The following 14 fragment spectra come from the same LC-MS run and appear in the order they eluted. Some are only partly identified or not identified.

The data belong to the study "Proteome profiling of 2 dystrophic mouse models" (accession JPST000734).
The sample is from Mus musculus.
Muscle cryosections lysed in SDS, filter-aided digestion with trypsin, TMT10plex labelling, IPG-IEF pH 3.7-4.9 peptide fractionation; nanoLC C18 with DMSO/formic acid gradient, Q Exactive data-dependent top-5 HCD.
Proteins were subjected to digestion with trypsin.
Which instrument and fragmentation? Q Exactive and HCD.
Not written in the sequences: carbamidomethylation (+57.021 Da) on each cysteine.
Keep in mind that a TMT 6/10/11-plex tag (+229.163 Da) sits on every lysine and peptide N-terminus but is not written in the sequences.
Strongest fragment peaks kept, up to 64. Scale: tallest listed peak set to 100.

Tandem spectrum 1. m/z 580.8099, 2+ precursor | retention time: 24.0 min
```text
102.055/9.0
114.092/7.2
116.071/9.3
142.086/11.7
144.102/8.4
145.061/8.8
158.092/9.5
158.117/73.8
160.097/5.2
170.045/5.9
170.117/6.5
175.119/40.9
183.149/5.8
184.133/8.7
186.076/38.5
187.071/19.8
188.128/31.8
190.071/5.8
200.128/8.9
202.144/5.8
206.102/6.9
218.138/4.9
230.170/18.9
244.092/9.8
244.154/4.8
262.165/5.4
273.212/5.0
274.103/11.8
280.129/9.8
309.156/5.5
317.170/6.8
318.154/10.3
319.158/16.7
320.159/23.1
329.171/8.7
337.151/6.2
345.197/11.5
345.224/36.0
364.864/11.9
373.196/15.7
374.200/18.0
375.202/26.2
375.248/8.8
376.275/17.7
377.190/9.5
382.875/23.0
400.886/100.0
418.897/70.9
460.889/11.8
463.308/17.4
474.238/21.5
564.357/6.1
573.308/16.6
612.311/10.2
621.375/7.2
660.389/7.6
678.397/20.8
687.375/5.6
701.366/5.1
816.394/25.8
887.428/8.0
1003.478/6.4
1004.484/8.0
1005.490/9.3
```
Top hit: DEVQN[Deamidated]AVR (confident, 99%)
Neutral mass: 1159.605 Da
Order not shown by the fragments: none
Assignments: y1 = 175.119; y3 = 345.224; b5 = 816.394; b2 = 474.238; cleaved tag = 230.170; b3 = 573.308; b1 = 345.197; y1-NH3 = 158.092; imm(E) = 102.055; b6 = 887.428; y6 = 687.375; b4 = 701.366

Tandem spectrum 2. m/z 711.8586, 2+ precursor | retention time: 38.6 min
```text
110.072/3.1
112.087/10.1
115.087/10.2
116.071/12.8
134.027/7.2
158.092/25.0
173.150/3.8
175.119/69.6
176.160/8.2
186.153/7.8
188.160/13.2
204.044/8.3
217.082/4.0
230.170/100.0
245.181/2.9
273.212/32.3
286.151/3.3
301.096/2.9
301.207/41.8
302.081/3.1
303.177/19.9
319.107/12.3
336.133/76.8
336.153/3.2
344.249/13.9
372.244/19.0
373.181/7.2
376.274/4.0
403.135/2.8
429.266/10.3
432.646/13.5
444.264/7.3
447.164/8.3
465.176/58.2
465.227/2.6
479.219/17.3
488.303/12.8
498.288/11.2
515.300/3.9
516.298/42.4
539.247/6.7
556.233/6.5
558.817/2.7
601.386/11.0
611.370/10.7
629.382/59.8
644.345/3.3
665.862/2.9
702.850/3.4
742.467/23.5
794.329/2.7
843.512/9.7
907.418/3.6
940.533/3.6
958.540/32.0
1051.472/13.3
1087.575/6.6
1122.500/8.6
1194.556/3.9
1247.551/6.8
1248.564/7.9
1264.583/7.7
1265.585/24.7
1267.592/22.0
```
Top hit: AAGSLLTDECR[Deamidated] (fairly confident, 90%)
Neutral mass: 1421.703 Da
Order not shown by the fragments: C10-R11
Assignments: cleaved tag = 230.170; y2 = 336.133; b5 = 629.382; y3 = 465.176; b4 = 516.298; b1 = 301.207; a1 = 273.212; b8 = 958.540; y1-H2O = 158.092; b6 = 742.467; b2 = 372.244; a2 = 344.249; y9 = 1051.472; a4 = 488.303; y2-NH3 = 319.107; b4-H2O = 498.288; a5 = 601.386; b5-H2O = 611.370; b3 = 429.266; b7 = 843.512; y10 = 1122.500; y3-H2O = 447.164; b9 = 1087.575; int(TD) = 217.082; b8-H2O = 940.533; y7 = 907.418; p-H2O(2+) = 702.850; y6 = 794.329

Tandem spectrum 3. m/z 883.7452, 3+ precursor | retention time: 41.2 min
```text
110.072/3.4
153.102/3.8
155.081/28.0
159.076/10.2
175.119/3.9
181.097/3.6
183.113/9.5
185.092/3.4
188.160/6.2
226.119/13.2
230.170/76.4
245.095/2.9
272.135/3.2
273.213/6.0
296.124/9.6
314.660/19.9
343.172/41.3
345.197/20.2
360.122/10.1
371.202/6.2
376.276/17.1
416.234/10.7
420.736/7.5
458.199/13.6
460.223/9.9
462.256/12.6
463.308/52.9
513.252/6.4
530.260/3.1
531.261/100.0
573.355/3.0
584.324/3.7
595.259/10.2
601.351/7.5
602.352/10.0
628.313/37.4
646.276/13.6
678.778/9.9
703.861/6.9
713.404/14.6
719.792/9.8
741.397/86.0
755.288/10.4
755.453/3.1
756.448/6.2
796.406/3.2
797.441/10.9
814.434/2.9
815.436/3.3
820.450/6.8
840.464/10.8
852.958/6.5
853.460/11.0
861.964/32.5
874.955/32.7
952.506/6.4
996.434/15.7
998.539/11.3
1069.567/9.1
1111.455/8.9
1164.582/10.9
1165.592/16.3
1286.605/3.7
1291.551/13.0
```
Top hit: DADPLVTGAP[Oxidation]GAPMDLQCHDAN[Ammonia-loss]R (tentative, 45%) / DADPLVTGAPGAPM[Oxidation]DLQCHDAN[Ammonia-loss]R (doubtful, 25%) / something else (doubtful, 30%)
The doubt is over which residue is modified.
Neutral mass: 2648.214 Da
Assignments for the first candidate: b3 = 531.261; b5 = 741.397; cleaved tag = 230.170; y3 = 343.172; b4 = 628.313; b1 = 345.197; y8 = 996.434; a5 = 713.404; y4 = 458.199; int(GAP) = 226.119; b8 = 998.539; b6 = 840.464; b2 = 416.234; y6 = 755.288; int(TG) = 159.076; y5 = 595.259; b9 = 1069.567; y9 = 1111.455; b3-H2O = 513.252; y1 = 175.119; int(AP[Oxidation]) = 185.092; imm(H) = 110.072; y2 = 272.135

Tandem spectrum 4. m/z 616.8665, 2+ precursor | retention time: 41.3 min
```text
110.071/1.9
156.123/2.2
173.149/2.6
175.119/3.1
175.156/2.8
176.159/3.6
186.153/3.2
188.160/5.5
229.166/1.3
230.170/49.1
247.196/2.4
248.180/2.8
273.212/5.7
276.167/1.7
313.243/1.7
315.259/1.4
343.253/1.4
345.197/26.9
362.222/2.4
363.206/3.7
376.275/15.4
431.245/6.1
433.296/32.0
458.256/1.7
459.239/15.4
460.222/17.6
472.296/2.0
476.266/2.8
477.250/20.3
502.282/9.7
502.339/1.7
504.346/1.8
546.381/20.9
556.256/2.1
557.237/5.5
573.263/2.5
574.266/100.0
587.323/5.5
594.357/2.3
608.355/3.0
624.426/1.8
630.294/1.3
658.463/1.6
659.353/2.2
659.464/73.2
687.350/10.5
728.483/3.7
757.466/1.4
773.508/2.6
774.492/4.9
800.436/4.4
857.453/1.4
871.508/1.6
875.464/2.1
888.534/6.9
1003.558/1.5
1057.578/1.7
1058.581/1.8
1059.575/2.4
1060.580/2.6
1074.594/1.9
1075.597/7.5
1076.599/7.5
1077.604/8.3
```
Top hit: DNN[Deamidated]LLGK (confident, 98%)
Neutral mass: 1231.718 Da
Order not shown by the fragments: none
Assignments: b3 = 574.266; y4 = 659.464; cleaved tag = 230.170; y2 = 433.296; b1 = 345.197; y3 = 546.381; y1 = 376.275; b2 = 459.239; b4 = 687.350; y6 = 888.534; a2 = 431.245; b3-NH3 = 557.237; y5 = 774.492; b5 = 800.436; p-NH3(2+) = 608.355; a4 = 659.353; b3-H2O = 556.256; y6-NH3 = 871.508; b6 = 857.453; y5-NH3 = 757.466

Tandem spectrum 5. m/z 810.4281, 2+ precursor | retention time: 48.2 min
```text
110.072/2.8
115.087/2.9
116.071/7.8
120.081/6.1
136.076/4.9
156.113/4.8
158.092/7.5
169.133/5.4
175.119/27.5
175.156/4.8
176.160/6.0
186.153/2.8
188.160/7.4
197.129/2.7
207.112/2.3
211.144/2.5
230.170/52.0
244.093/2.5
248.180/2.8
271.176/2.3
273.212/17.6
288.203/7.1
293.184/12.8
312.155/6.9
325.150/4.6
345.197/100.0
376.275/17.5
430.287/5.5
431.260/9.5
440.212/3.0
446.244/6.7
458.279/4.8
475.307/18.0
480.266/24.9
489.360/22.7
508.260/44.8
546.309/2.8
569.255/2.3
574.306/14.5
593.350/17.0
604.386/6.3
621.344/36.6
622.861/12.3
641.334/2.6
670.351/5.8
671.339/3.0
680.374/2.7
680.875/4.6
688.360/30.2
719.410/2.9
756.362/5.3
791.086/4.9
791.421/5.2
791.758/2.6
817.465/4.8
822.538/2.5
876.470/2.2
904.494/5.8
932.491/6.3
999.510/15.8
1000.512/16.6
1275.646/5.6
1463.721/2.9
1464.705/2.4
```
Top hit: DYIPVDQEE[Methyl]LR (fairly confident, 85%) / something else (doubtful, 15%)
Neutral mass: 1618.842 Da
Order not shown by the fragments: P4-V5, Q7-E8
Assignments: b1 = 345.197; cleaved tag = 230.170; b2 = 508.260; b3 = 621.344; y5 = 688.360; y1 = 175.119; a2 = 480.266; a3 = 593.350; y8 iso1 = 1000.512; y8 = 999.510; y3 = 431.260; y1-NH3 = 158.092; y2 = 288.203; int(PVD) = 312.155; b6 = 932.491; a6 = 904.494; y5-H2O = 670.351; y10 = 1275.646; int(PV-CO) = 169.133; imm(Y) = 136.076; b5 = 817.465; y5-NH3 = 671.339; int(PVDQ) = 440.212; int(PV) = 197.129; int(DQ) = 244.093; int(IP) = 211.144; y2-NH3 = 271.176; int(PVDQE) = 569.255

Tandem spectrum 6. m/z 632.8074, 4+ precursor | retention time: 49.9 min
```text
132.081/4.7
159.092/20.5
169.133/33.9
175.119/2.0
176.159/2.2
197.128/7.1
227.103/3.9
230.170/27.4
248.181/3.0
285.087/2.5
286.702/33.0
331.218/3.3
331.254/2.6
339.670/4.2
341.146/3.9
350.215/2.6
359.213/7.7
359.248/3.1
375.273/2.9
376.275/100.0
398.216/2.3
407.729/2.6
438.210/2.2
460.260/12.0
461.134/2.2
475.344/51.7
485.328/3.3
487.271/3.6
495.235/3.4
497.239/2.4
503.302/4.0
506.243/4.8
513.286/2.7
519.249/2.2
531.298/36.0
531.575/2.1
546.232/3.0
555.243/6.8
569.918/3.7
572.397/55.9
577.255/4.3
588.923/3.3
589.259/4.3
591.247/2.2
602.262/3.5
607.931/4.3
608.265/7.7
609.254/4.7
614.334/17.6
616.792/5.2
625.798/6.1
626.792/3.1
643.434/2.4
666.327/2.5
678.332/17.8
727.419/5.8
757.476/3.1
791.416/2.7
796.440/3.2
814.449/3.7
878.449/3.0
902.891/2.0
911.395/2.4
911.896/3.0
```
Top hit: ETAM[Oxidation]LSWDVPENDGGAPVK with a calcium ion in place of two protons (+37.947 Da) (unlocalised) (fairly confident, 90%)
Neutral mass: 2527.200 Da
Assignments: y1 = 376.275; y3 = 572.397; y2 = 475.344; b3 = 531.298; int(VP-CO) = 169.133; y3(2+) = 286.702; cleaved tag = 230.170; imm(W) = 159.092; b4 = 678.332; b4-CH4SO = 614.334; b2 = 460.260; b1 = 359.213; int(VP) = 197.128; y10(2+) = 625.798; b5-CH4SO = 727.419; y10-H2O(2+) = 616.792; a3 = 503.302; b6-CH4SO = 814.449; a1 = 331.218; y6 = 757.476; y1-NH3 = 359.248; b6 = 878.449; b3-H2O = 513.286; b5 = 791.416; y11-H2O(2+) = 666.327; y4 = 643.434

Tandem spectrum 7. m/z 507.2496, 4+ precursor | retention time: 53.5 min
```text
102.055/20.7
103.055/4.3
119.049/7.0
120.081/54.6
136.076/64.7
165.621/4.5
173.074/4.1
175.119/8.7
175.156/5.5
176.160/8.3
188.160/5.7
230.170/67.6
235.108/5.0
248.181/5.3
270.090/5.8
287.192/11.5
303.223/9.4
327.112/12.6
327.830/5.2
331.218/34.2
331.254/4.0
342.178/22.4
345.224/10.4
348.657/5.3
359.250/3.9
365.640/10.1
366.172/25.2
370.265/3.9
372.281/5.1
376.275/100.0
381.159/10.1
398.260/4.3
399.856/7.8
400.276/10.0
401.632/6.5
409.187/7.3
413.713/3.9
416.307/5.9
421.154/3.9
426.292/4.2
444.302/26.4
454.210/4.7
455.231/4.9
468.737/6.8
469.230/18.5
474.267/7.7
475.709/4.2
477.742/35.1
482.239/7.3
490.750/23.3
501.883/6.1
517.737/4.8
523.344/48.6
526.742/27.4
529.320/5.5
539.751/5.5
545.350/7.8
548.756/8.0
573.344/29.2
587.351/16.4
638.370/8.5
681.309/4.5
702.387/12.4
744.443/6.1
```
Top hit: TLEELQDEYDFK with a calcium ion in place of two protons (+37.947 Da); the site is not settled (fairly confident, 90%)
Neutral mass: 2024.969 Da
Assignments: y1 = 376.275; cleaved tag = 230.170; imm(Y) = 136.076; imm(F) = 120.081; y2 = 523.344; b1 = 331.218; b3 = 573.344; b2 = 444.302; imm(E) = 102.055; b4 = 702.387; a1 = 303.223; y3 = 638.370; a3 = 545.350; a2 = 416.307; b2-H2O = 426.292; y5-H2O(2+) = 475.709; y1-NH3 = 359.250

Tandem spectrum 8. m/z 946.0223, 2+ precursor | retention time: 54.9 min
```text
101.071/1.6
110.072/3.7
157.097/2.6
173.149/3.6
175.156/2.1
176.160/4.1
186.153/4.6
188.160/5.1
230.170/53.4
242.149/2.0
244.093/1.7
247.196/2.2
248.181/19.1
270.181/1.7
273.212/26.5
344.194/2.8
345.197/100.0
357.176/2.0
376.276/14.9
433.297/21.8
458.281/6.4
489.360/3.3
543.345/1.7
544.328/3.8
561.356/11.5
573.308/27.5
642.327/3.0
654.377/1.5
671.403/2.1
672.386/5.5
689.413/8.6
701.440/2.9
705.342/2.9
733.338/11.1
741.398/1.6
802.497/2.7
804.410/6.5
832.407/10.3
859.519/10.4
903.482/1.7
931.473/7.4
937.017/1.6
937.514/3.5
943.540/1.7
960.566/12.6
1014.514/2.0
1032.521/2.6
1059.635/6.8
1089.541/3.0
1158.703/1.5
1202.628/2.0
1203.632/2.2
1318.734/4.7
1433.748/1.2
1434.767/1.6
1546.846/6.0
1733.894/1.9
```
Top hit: N[Deamidated]LDCVVTGLQQGK (confident, 99%)
Neutral mass: 1890.030 Da
Order not shown by the fragments: none
Assignments: b1 = 345.197; cleaved tag = 230.170; b3 = 573.308; y2 = 433.297; y1 = 376.276; y7 = 960.566; y3 = 561.356; b4 = 733.338; y6 = 859.519; b5 = 832.407; y4 = 689.413; b6 = 931.473; y8 = 1059.635; a5 = 804.410; b2 = 458.281; y12 = 1546.846; y4-NH3 = 672.386; y10 = 1318.734; y3-NH3 = 544.328; p-NH3(2+) = 937.514; b8 = 1089.541; a4 = 705.342; y5 = 802.497; b7 = 1032.521; b9 iso1 = 1203.632; y4-H2O = 671.403; b7-H2O = 1014.514; int(LQ) = 242.149; b9 = 1202.628; y7-NH3 = 943.540; a6 = 903.482; y3-H2O = 543.345; p-H2O(2+) = 937.017; imm(Q) = 101.071; y9 = 1158.703; y11 = 1433.748

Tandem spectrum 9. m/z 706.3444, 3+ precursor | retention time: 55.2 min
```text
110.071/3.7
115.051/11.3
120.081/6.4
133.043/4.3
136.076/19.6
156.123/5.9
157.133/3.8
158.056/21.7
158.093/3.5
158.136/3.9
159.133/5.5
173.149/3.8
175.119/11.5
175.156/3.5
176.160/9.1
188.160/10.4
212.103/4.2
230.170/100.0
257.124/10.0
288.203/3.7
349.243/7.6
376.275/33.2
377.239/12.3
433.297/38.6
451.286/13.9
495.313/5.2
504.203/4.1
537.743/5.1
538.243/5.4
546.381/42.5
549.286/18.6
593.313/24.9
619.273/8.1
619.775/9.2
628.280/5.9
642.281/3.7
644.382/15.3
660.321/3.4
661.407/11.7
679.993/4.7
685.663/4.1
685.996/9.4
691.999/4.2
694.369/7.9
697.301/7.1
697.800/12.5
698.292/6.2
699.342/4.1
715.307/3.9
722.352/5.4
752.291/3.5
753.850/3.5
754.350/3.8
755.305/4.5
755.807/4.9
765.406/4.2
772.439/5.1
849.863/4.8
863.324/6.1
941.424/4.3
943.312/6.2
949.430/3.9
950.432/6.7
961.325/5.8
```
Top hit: FTDEYQLYEDIGK and a calcium ion in place of two protons (+37.947 Da), position not fixed by the fragments (fairly confident, 90%)
Neutral mass: 2116.011 Da
Assignments: cleaved tag = 230.170; y3 = 546.381; y2 = 433.297; y1 = 376.275; b3 = 593.313; imm(Y) = 136.076; y4-NH3 = 644.382; b1 = 377.239; y4 = 661.407; a1 = 349.243; imm(F) = 120.081; b4 = 722.352; y10-NH3(2+) = 754.350; y10-H2O(2+) = 753.850

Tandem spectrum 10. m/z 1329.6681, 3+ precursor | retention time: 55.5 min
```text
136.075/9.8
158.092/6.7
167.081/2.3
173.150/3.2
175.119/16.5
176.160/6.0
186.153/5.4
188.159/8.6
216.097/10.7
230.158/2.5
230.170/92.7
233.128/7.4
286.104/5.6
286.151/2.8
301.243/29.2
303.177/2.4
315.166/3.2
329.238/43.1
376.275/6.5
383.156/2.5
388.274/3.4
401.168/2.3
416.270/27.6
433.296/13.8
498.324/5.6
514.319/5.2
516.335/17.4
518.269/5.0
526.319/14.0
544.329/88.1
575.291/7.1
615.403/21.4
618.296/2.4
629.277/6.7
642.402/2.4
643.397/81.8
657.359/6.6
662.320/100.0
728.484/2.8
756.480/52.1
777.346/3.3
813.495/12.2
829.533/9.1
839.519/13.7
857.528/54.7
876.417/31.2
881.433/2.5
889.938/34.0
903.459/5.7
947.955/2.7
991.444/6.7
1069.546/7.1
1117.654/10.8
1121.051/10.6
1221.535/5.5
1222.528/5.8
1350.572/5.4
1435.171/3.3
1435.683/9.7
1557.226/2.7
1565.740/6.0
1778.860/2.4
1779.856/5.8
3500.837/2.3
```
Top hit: VSQVLTPYPSESLDTFVDAKETEDVDSGGGTQR selected as M+1 (confident, 99%)
Neutral mass: 3985.982 Da (M+1 peak)
Order not shown by the fragments: P7-Y8, P9-D14, T15-D18, A19-K20, T22-E23, G29-T31
Assignments: y7 = 662.320; cleaved tag = 230.170; b3 = 544.329; b4 = 643.397; b6 = 857.528; b5 = 756.480; b1 = 329.238; y15(2+) = 889.938; y9 = 876.417; a1 = 301.243; b2 = 416.270; a4 = 615.403; a3 = 516.335; y1 = 175.119; b3-H2O = 526.319; b6-H2O = 839.519; b8 = 1117.654; int(SQ) = 216.097; y19(2+) = 1121.051; imm(Y) = 136.075; y25(2+) iso1 = 1435.683; a6 = 829.533; y6 = 575.291; int(PSESLD) = 629.277; y10 = 991.444; y1-NH3 = 158.092; y12 iso1 = 1222.528; y15 iso1 = 1779.856; y12 = 1221.535; y13 = 1350.572; y5 = 518.269; a2 = 388.274; y8 = 777.346; y25(2+) = 1435.171; int(SQV) = 315.166; a5 = 728.484; y2-NH3 = 286.151; y15-NH3(2+) = 881.433; y2 = 303.177; y15 = 1778.860; int(PSES) = 401.168

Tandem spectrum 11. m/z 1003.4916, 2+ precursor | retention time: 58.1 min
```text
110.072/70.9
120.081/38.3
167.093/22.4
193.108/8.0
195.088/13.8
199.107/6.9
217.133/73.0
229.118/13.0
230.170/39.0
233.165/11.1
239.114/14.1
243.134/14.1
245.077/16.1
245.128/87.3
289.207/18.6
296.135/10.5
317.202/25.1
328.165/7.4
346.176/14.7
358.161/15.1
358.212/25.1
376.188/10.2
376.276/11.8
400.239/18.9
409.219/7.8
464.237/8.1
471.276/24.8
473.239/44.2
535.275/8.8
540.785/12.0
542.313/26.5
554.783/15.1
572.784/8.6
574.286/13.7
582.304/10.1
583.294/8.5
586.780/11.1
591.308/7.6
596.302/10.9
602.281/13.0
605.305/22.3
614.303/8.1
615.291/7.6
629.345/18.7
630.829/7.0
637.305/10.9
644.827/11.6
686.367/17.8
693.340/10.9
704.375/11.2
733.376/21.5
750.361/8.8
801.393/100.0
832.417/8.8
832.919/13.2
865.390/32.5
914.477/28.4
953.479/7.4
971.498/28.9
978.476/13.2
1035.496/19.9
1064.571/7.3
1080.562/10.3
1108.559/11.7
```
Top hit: SM[Oxidation]AASGN[Deamidated]LGHTPFLDEL (confident, 99%)
Neutral mass: 2004.969 Da
Order not shown by the fragments: A4-S5, P12-L17
Assignments: b7-CH4SO = 801.393; imm(H) = 110.072; int(PFLD) = 473.239; cleaved tag = 230.170; imm(F) = 120.081; b7 = 865.390; b9-CH4SO = 971.498; b8-CH4SO = 914.477; b4-CH4SO = 542.313; b1 = 317.202; int(PFL) = 358.212; b3-CH4SO = 471.276; y6 = 733.376; b9 = 1035.496; b2-CH4SO = 400.239; b5-CH4SO = 629.345; a1 = 289.207; b6-CH4SO = 686.367; y3-H2O = 358.161; int(TPF) = 346.176; y2-H2O = 243.134; b8 = 978.476; int(PFLDE) = 602.281; b10-CH4SO = 1108.559; b10(2+) = 586.780; b5 = 693.340; b11(2+) = 637.305; int(GHT) = 296.135; int(FLD) = 376.188; b6 = 750.361; b3 = 535.275; b2 = 464.237; int(LGHT) = 409.219; y8-H2O = 953.479; int(TPF-H2O) = 328.165

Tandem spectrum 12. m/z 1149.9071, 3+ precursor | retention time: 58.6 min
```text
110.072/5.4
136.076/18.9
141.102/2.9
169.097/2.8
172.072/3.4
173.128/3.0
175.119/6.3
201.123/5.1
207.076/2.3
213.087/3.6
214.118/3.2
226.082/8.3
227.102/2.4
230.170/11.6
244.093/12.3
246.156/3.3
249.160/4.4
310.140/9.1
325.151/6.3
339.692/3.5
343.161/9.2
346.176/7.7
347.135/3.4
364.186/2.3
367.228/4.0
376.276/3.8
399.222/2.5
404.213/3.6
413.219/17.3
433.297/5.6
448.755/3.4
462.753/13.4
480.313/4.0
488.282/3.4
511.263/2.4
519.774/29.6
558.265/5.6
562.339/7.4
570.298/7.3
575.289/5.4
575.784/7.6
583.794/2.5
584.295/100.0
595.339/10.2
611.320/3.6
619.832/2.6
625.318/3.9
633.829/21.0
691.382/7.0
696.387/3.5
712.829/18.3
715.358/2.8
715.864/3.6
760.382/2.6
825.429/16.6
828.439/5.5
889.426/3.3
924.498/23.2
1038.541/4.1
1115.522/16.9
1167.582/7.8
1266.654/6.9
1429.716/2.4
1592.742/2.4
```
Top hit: HLDTEVNEVYISLLPAPPDPEEEE[Methyl]EIAR (tentative, 40%) / HLDTEVNEVYISLLPAPPDPEEE[Methyl]EEIAR (tentative, 40%) / something else (doubtful, 20%)
The doubt is over which residue is modified.
Neutral mass: 3446.699 Da
Assignments for the first candidate: b8(2+) = 584.295; b7(2+) = 519.774; b6 = 924.498; b9(2+) = 633.829; imm(Y) = 136.076; y12(2+) = 712.829; b5(2+) = 413.219; y9 = 1115.522; b5 = 825.429; b6(2+) = 462.753; int(NE) = 244.093; cleaved tag = 230.170; b3 = 595.339; int(EVN) = 343.161; int(PPD) = 310.140; int(NE-H2O) = 226.082; b8 = 1167.582; int(YIS-H2O) = 346.176; b8-NH3(2+) = 575.784; b9 = 1266.654; int(EVN-H2O) = 325.151; y1 = 175.119; y9(2+) = 558.265; imm(H) = 110.072; b8-H2O(2+) = 575.289; int(IS) = 201.123; b7 = 1038.541; b1 = 367.228; b2 = 480.313; b9-NH3(2+) = 625.318; b10(2+) iso1 = 715.864; int(PD) = 213.087; b5-H2O(2+) = 404.213; b4-H2O(2+) = 339.692; b4 = 696.387; y4 = 488.282; y7 = 889.426; y2 = 246.156; int(VN) = 214.118; int(IS-CO) = 173.128; int(PA-CO) = 141.102; int(PA) = 169.097; b10(2+) = 715.358; y6 = 760.382; y14 = 1592.742; b7-NH3(2+) = 511.263; int(PE) = 227.102; b10 = 1429.716; int(YIS) = 364.186

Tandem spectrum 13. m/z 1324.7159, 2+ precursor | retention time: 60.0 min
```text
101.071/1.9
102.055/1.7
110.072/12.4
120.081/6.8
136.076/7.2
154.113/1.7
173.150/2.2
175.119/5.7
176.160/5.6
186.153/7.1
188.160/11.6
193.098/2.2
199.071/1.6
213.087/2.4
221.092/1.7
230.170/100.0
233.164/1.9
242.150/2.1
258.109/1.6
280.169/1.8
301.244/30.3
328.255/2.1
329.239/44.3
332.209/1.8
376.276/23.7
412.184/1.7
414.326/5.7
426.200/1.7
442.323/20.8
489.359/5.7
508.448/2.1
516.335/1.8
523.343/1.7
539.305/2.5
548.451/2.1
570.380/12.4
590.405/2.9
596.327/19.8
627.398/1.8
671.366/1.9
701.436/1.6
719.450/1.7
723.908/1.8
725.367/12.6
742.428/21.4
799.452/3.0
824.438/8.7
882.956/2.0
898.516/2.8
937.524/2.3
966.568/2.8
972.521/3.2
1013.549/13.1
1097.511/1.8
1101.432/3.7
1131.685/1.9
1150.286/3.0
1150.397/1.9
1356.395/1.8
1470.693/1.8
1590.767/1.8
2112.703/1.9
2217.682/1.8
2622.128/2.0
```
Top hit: VIQGDGVDINTLQEIVEGM[Dioxidation]K (fairly confident, 90%)
Neutral mass: 2647.417 Da
Order not shown by the fragments: I9-E14
Assignments: cleaved tag = 230.170; b1 = 329.239; a1 = 301.244; y1 = 376.276; b5 = 742.428; b2 = 442.323; y3 = 596.327; b8 = 1013.549; y4 = 725.367; b3 = 570.380; y5 = 824.438; a2 = 414.326; b6 = 799.452; b7 = 898.516; y2 = 539.305; y6 = 937.524; int(IQ) = 242.150; imm(Q) = 101.071; b4 = 627.398; imm(E) = 102.055; int(QE) = 258.109

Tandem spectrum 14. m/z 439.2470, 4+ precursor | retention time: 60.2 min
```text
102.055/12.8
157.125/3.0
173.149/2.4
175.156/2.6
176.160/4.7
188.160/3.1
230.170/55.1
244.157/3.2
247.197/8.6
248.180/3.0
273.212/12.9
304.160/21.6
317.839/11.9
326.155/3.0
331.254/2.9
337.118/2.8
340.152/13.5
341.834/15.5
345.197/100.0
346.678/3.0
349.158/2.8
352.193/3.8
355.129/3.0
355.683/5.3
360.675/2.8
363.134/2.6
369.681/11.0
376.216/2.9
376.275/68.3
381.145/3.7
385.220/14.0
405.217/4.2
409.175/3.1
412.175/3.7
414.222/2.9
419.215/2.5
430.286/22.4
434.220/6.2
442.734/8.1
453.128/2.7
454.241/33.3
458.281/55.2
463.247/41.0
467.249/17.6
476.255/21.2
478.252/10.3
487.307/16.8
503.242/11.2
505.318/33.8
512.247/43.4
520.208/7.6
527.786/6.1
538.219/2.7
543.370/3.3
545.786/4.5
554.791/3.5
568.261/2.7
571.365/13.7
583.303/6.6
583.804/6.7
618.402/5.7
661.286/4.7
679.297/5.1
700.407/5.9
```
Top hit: DLLEVADILEK and a calcium ion in place of two protons (+37.947 Da), position not fixed by the fragments (fairly confident, 90%)
Neutral mass: 1752.959 Da
Assignments: b1 = 345.197; y1 = 376.275; b2 = 458.281; cleaved tag = 230.170; y2 = 505.318; a2 = 430.286; y2-H2O = 487.307; b3 = 571.365; imm(E) = 102.055; y6(2+) = 478.252; y5(2+) = 442.734; y8-H2O(2+) iso1 = 583.804; y8-H2O(2+) = 583.303; y5-NH3(2+) = 434.220; y7(2+) = 527.786; b4 = 700.407; y3 = 618.402; a3 = 543.370; y2-H2O(2+) = 244.157; int(EVAD[Cation:Ca]) = 453.128